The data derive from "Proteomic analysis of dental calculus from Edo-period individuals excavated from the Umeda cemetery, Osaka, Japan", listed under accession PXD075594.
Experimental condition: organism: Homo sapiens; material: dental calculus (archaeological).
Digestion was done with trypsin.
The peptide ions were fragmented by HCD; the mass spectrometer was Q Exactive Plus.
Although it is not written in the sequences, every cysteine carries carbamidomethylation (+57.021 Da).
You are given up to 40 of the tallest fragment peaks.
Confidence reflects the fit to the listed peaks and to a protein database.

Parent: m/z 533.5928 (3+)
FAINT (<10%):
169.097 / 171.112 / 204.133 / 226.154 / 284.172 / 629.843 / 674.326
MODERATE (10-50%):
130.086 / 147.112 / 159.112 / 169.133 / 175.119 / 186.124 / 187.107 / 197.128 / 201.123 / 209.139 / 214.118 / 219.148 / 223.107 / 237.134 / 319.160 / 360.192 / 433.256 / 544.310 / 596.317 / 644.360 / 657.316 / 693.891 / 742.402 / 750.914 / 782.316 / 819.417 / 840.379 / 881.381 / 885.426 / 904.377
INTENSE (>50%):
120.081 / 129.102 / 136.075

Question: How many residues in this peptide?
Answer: Its length is 14 residues.

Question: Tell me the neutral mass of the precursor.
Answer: 1597.757 Da, found by subtracting 1.00728 from the m/z and multiplying the difference by 3.

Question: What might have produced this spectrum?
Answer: HVPVYVDDSM[Oxidation]VGHK (prob. 0.99)

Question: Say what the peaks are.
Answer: y1 +K 147.112 | y2 +H 284.172 | y6 674.326 | y8 +DD 904.377 | b2 +HV 237.134 | b4 +PV 433.256 | b5 +Y 596.317 | y1-H2O 129.102 | y1-NH3 130.086 | y8-CH4SO 840.379 | a2 209.139 | int. PVY 360.192 | immonium Y 136.075

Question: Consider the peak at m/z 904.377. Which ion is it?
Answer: For m/z 904.377, the assignment is y8: the last 8 residues (DDSMVGHK), charge 1+.

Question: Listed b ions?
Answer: b2, b4 and b5.